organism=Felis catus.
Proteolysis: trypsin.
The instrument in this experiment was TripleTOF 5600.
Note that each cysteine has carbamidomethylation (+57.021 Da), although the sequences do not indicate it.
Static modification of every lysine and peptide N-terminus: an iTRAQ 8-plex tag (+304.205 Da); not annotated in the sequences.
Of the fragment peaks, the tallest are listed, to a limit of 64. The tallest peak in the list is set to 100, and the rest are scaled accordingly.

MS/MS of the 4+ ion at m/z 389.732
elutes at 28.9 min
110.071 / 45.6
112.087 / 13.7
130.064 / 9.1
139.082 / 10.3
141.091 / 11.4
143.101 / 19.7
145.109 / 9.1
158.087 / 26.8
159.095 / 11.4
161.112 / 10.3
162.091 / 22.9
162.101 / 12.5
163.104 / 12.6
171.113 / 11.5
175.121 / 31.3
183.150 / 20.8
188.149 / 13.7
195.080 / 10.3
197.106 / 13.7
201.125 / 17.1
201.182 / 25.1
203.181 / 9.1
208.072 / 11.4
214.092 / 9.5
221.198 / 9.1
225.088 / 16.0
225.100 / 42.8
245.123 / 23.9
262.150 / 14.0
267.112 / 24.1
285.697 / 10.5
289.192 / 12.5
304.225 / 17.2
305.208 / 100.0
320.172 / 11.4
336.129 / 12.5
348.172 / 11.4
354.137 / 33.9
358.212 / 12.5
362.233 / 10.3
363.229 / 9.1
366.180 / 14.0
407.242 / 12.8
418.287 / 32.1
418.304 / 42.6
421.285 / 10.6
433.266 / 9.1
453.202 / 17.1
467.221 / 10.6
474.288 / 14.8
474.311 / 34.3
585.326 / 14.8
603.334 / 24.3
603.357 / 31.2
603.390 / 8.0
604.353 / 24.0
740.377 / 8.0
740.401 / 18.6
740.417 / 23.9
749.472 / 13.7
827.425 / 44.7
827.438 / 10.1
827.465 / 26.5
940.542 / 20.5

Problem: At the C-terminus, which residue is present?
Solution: R (arginine).

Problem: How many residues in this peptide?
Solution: It has 11 residues.

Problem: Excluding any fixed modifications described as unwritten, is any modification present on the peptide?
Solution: No, nothing to report.

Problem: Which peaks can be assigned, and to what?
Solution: 175.121: y(1) +R | 262.150: y(2) +S | 474.311: y(4) +VI | 603.357: y(5) +E | 740.401: y(6) +H | 827.438: y(7) +S | 940.542: y(8) +L | 418.304: b(1) +L | 245.123: y(2)-NH3 | 358.212: y(3)-NH3 | 585.326: y(5)-H2O | 348.172: internal HEV-H2O | 366.180: internal HEV | 110.071: H immonium | 112.087: R-NH3 immonium

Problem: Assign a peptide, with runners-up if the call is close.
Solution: LTPLSHEVISR - 0.99

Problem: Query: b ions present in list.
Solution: b1.

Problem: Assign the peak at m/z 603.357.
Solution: The ion y(5) gives the peak at m/z 603.357; it corresponds to the last 5 residues (EVISR), charge 1+.

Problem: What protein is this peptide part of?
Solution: protein-synthesizing GTPase (EIF2S3, A0ABI7Y8D6), residues 28 to 38.

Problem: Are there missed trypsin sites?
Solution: Missed sites: 0.